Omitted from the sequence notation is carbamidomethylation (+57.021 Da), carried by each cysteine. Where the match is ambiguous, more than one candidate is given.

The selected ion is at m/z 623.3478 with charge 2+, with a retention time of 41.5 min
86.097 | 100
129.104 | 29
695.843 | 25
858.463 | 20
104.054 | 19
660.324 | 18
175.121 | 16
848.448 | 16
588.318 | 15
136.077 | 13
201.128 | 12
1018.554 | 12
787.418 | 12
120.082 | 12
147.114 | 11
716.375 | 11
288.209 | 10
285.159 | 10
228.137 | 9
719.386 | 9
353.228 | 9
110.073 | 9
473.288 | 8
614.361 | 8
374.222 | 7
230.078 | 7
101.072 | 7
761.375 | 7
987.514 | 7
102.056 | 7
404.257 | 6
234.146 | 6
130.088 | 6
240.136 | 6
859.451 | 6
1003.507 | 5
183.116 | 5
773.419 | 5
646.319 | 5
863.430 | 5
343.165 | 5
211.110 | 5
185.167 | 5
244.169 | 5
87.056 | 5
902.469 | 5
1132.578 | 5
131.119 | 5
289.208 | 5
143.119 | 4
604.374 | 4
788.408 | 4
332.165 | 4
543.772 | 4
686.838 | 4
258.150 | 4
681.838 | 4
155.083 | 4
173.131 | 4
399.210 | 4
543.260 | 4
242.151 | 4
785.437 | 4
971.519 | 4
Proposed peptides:
- LNGLEDSIGLSK - 99%
PTMs: none | Error: +15.9 ppm | Matched intensity: 38% | Backbone bonds with an ion: 7 of 11 | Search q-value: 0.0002 | Protein: Leucine-rich PPR motif-containing protein, mitochondrial (LRPPRC, P42704) | Taxon: Homo sapiens | Neutral mass: 1244.681 Da | Specificity: one end was not made by the enzyme
Fragment assignments:
mz,ion
86.10,imm(L/I)
87.06,imm(N)
102.06,imm(E)
129.10,y1-H2O
130.09,y1-NH3
147.11,y1
211.11,b2-NH3
228.14,b2
234.15,y2
240.14,internal SIG-H2O
258.15,internal SIG
285.16,b3
404.26,y4
604.37,y6
848.45,y8
1018.55,y10

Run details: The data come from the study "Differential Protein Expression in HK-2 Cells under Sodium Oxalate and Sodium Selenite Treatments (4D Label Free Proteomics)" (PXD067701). This sample is of Homo sapiens origin. Recorded for this sample: strain: HK-2; material: cells. The peptides result from digestion with trypsin. The instrument in this experiment was Q Exactive; ions were fragmented by HCD.